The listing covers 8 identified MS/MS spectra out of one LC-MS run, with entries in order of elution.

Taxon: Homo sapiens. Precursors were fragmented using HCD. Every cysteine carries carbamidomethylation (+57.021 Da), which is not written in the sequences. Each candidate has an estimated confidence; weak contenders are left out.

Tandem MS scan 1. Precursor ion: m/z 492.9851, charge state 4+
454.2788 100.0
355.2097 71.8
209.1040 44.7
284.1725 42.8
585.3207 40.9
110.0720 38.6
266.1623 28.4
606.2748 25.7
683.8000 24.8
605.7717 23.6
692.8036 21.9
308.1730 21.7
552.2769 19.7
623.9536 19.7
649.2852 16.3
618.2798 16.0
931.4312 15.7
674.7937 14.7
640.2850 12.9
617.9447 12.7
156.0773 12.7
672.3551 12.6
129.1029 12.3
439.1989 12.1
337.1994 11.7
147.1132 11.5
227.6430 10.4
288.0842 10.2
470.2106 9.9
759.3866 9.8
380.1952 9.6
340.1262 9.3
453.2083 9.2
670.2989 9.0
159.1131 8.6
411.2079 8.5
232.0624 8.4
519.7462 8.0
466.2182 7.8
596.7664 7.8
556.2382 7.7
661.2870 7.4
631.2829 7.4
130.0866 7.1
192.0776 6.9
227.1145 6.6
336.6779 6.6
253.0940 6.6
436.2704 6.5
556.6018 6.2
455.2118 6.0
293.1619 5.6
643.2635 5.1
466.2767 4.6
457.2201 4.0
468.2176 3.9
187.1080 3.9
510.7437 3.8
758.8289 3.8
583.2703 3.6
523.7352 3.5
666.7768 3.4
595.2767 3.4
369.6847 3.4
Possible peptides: {"VSDHLKENN(deam)GDSSMVAHK": "secure"}
Modifications: deamidation on N9; Calculated mass: 1967.9007 Da; Measured neutral mass: 1967.911 Da; Stretches of unproven order: K6-N8, G10-D11
Fragment matches:
454.2788 y4
355.2097 y3
209.1040 internal-AH
284.1725 y2
585.3207 y5
110.0720 imm H
266.1623 y2-H2O
606.2748 b11 2+ isotope
683.8000 b13-H2O 2+
605.7717 b11 2+
692.8036 b13 2+
308.1730 internal-VAH
552.2769 b5
623.9536 y17 3+
649.2852 b12 2+
931.4312 y9
640.2850 b12-H2O 2+
672.3551 y6
129.1029 y1-H2O
439.1989 b4
337.1994 y3-H2O
147.1132 y1
227.6430 y4 2+
288.0842 internal-N(deam)GD
759.3866 y7
380.1952 y7 2+
340.1262 internal-SDH
453.2083 internal-SDHL
159.1131 a2
519.7462 b9 2+
466.2182 y9 2+
596.7664 b11-H2O 2+
130.0866 y1-NH3
336.6779 y6 2+
253.0940 internal-DH
436.2704 y4-H2O
556.6018 y15 3+
293.1619 y5 2+
457.2201 y9-H2O 2+
468.2176 y17 4+
187.1080 b2
510.7437 b9-H2O 2+
523.7352 y10 2+

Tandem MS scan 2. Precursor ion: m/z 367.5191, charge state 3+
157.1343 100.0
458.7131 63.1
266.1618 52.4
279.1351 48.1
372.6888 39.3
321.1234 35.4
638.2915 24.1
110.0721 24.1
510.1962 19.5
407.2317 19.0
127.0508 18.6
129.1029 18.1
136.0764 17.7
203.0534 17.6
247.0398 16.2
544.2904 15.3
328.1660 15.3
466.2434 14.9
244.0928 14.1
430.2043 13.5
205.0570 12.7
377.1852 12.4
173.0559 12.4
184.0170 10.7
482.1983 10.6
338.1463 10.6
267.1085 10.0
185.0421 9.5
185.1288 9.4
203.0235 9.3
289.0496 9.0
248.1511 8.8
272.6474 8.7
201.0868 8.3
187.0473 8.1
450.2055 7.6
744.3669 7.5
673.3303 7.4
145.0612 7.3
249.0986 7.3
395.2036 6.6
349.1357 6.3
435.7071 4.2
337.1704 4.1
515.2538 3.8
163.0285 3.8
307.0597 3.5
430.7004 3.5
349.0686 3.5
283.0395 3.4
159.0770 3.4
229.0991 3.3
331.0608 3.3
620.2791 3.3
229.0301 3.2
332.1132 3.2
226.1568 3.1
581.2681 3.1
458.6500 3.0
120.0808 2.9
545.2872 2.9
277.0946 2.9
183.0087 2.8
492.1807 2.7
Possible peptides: {"AIGDAEHKPY": "secure"}
Modifications: none; Calculated mass: 1099.5298 Da; Measured neutral mass: 1099.535 Da; Stretches of unproven order: P9-Y10
Fragment matches:
157.1343 a2
458.7131 y8 2+
266.1618 internal-HK
279.1351 y2
372.6888 y6 2+
110.0721 imm H
407.2317 y3
136.0764 imm Y
544.2904 y4
328.1660 y5-H2O 2+
466.2434 internal-AEHK
244.0928 internal-GDA
430.2043 y7 2+
173.0559 internal-GD
338.1463 internal-AEH
267.1085 internal-EH
185.1288 b2
272.6474 y4 2+
201.0868 internal-AE
450.2055 y8-NH3 2+
744.3669 y6
673.3303 y5
145.0612 internal-GD-CO
249.0986 internal-EH-H2O
395.2036 internal-EHK
337.1704 y5 2+
515.2538 y9 2+
226.1568 internal-KP

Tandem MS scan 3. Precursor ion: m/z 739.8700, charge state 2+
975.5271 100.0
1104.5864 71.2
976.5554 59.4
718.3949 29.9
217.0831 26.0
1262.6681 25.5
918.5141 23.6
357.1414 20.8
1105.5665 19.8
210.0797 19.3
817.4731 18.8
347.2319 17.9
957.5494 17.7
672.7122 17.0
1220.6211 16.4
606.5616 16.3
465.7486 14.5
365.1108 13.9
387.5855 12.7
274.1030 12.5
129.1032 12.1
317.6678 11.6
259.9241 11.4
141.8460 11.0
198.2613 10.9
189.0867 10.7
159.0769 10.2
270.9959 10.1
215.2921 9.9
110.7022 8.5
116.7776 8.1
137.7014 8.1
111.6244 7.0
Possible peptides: {"TDGTEGTVEIETVK": "secure"}
Modifications: none; Calculated mass: 1477.7148 Da; Measured neutral mass: 1477.725 Da; Stretches of unproven order: T1-D2, E9-E11, T12-K14
Fragment matches:
975.5271 y9
1104.5864 y10
718.3949 y6
217.0831 b2
1262.6681 y12
918.5141 y8
357.1414 b4-H2O
817.4731 y7
347.2319 y3
957.5494 y9-H2O
274.1030 b3
129.1032 y1-H2O
189.0867 a2
159.0769 internal-GT

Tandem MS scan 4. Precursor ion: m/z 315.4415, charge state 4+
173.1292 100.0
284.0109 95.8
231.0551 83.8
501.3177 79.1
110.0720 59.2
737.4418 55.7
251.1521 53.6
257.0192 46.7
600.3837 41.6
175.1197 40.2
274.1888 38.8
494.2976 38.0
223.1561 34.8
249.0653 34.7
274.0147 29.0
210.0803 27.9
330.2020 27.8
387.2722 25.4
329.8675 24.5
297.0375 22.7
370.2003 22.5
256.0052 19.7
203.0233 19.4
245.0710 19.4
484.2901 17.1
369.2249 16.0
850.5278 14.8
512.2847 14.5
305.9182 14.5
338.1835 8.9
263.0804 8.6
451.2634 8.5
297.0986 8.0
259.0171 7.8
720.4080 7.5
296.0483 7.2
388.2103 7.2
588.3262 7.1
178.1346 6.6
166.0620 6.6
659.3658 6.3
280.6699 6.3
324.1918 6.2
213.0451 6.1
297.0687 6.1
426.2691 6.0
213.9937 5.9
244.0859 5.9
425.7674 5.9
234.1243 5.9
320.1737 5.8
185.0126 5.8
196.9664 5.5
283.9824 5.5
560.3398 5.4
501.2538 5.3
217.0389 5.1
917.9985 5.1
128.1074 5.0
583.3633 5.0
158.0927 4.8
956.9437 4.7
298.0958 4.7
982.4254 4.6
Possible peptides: {"ASIHLHVNLVR": "secure"}
Modifications: none; Calculated mass: 1257.7306 Da; Measured neutral mass: 1257.737 Da; Stretches of unproven order: A1-I3
Fragment matches:
501.3177 y4
110.0720 imm H
737.4418 y6
600.3837 y5
175.1197 y1
274.1888 y2
494.2976 y8 2+
330.2020 y8 3+ isotope
387.2722 y3
329.8675 y8 3+
484.2901 y4-NH3
369.2249 y6 2+
850.5278 y7
338.1835 internal-SIH
388.2103 internal-HLH
659.3658 b6
426.2691 internal-VNLV
425.7674 y7 2+
320.1737 internal-SIH-H2O
583.3633 y5-NH3
158.0927 y1-NH3

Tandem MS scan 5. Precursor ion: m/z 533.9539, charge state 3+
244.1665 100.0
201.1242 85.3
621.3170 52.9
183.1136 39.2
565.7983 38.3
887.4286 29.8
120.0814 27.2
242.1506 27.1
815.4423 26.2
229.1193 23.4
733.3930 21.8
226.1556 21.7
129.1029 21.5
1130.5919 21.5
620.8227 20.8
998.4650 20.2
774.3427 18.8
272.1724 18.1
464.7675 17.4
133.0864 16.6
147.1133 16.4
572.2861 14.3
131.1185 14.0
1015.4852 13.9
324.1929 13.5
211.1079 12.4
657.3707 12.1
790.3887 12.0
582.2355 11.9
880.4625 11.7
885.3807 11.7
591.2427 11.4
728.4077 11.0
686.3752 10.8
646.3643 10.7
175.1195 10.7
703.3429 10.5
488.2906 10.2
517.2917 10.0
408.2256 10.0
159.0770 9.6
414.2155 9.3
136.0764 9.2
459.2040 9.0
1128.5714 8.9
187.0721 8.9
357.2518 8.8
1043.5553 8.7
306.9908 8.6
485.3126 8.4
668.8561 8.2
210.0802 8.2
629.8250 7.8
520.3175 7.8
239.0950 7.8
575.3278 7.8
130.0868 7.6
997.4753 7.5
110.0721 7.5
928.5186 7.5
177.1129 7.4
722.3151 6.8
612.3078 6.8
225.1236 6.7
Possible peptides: {"EVLQSDLSAHYIPK": "secure"}
Modifications: none; Calculated mass: 1598.8304 Da; Measured neutral mass: 1598.840 Da; Stretches of unproven order: E1-V2
Fragment matches:
244.1665 y2
201.1242 a2
621.3170 y11-NH3 2+
565.7983 y10 2+
242.1506 internal-LQ
815.4423 y7
229.1193 b2
226.1556 y2-H2O
129.1029 y1-H2O
1130.5919 y10
620.8227 y11-H2O 2+
464.7675 y8 2+
147.1133 y1
324.1929 b3-H2O
211.1079 b2-H2O
657.3707 y5
728.4077 y6
686.3752 y12 2+
408.2256 y7 2+
159.0770 internal-SA
414.2155 internal-HYI
136.0764 imm Y
459.2040 internal-SAHY
357.2518 y3
1043.5553 y9
629.8250 y11 2+
520.3175 y4
130.0868 y1-NH3
110.0721 imm H
928.5186 y8

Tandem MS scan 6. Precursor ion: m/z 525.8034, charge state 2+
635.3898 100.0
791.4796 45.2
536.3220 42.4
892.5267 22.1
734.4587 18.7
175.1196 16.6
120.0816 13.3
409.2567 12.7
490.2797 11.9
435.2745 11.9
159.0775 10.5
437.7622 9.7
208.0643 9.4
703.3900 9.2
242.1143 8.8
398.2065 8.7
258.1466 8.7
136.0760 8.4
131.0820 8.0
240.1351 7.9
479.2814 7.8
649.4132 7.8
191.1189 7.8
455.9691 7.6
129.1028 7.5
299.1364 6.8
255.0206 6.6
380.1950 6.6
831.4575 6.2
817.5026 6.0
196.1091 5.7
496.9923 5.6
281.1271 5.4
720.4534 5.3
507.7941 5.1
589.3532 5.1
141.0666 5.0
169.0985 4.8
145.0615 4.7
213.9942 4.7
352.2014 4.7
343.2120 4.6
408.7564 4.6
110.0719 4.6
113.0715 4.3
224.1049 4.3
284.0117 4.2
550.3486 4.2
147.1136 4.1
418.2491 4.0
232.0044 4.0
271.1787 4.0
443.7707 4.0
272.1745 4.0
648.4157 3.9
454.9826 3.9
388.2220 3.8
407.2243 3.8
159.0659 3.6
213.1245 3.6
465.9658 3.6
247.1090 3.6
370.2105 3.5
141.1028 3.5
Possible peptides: {"GTTGVVTFIR": "secure"}
Modifications: none; Calculated mass: 1049.5869 Da; Measured neutral mass: 1049.592 Da; Stretches of unproven order: G1-T2, F8-I9
Fragment matches:
635.3898 y5
791.4796 y7
536.3220 y4
892.5267 y8
734.4587 y6
175.1196 y1
120.0816 imm F
435.2745 y3
159.0775 b2
437.7622 y8-H2O 2+
242.1143 b3-H2O
398.2065 b5-H2O
258.1466 internal-TGV
131.0820 a2
240.1351 internal-TGV-H2O
299.1364 b4-H2O
141.0666 b2-H2O
418.2491 y3-NH3
271.1787 y2-NH3

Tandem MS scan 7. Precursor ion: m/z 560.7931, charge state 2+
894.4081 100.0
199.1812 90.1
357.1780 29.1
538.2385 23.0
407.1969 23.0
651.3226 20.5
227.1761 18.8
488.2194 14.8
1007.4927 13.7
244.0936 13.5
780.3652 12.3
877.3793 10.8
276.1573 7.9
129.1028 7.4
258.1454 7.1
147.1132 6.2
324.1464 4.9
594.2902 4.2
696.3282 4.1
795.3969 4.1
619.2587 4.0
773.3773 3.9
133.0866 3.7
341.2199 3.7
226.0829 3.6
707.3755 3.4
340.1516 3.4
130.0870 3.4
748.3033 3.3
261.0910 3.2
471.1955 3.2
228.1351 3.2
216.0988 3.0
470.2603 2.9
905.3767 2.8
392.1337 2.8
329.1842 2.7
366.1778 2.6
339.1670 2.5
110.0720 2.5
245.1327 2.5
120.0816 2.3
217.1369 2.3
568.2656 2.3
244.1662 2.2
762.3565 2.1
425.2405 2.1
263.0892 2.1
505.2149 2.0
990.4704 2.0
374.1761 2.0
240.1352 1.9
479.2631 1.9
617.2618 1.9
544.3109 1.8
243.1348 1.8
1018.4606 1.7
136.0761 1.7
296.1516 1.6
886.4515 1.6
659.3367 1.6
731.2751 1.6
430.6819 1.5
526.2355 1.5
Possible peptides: {"LINELMMEK": "secure"}
Modifications: none; Calculated mass: 1119.5668 Da; Measured neutral mass: 1119.572 Da; Stretches of unproven order: none
Fragment matches:
894.4081 y7
199.1812 a2
357.1780 internal-INE
538.2385 y4
407.1969 y3
651.3226 y5
227.1761 b2
488.2194 internal-NELM
1007.4927 y8
244.0936 internal-NE
780.3652 y6
877.3793 y7-NH3
276.1573 y2
129.1028 y1-H2O
258.1454 y2-H2O
147.1132 y1
341.2199 b3
226.0829 internal-NE-H2O
130.0870 y1-NH3
261.0910 internal-ME
228.1351 internal-IN
216.0988 internal-NE-CO
470.2603 b4
392.1337 internal-MME
339.1670 internal-INE-H2O
245.1327 internal-LM
217.1369 internal-LM-CO
762.3565 y6-H2O
263.0892 internal-MM
505.2149 internal-ELMM
990.4704 y8-NH3
374.1761 internal-ELM
243.1348 internal-EL

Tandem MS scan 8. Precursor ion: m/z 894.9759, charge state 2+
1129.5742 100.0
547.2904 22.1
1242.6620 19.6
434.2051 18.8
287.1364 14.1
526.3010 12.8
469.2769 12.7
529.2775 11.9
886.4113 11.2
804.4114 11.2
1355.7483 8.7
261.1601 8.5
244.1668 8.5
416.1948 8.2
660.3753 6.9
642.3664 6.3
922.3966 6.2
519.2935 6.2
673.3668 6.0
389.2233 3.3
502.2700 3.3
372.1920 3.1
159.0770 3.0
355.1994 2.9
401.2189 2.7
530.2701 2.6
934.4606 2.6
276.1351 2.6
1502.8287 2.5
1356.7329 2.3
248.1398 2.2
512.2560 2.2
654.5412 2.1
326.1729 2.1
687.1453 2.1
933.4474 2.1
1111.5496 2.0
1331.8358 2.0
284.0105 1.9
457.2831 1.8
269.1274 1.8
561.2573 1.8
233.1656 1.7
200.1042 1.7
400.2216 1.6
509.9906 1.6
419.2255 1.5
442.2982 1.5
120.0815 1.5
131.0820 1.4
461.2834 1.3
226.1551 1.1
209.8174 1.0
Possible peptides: {"SAQFLLPVEMFGPGAPK": "secure"}
Modifications: none; Calculated mass: 1787.9280 Da; Measured neutral mass: 1787.937 Da; Stretches of unproven order: S1-A2, P7-V8, P13-A15, P16-K17
Fragment matches:
1129.5742 y11
547.2904 b5
1242.6620 y12
434.2051 b4
287.1364 b3
526.3010 y6
469.2769 y5
529.2775 b5-H2O
804.4114 y8
1355.7483 y13
261.1601 internal-FL
244.1668 y2
416.1948 b4-H2O
660.3753 b6
642.3664 b6-H2O
519.2935 a5
673.3668 y7
389.2233 internal-QFL
159.0770 b2
355.1994 y4-NH3
276.1351 internal-QF
248.1398 internal-QF-CO
326.1729 internal-PVE
933.4474 y9
269.1274 b3-H2O
233.1656 internal-FL-CO
200.1042 internal-AQ
120.0815 imm F
131.0820 a2
226.1551 y2-H2O